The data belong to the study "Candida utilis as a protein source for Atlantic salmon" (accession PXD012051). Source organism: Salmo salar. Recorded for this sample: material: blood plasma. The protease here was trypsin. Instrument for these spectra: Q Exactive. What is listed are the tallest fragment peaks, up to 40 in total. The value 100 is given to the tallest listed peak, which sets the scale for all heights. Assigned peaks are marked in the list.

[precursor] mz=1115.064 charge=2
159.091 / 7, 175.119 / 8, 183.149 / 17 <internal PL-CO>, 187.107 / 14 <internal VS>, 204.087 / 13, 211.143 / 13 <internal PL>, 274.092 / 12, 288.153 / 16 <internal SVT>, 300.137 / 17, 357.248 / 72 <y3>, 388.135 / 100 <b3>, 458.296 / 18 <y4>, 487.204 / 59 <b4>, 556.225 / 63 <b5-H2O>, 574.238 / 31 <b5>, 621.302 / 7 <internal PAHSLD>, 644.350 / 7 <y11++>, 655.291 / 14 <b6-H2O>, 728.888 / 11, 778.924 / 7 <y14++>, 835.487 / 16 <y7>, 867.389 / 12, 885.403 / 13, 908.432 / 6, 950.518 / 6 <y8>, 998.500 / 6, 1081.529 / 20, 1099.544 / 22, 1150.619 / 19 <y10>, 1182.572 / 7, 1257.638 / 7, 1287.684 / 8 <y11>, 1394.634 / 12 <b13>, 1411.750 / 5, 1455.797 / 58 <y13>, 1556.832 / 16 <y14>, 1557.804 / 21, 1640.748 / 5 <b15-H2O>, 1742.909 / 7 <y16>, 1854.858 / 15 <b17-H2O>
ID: C(+39.99)IMVSVTPAHSLDYTLTPLK (70%)
Neutral mass: 2228.113 Da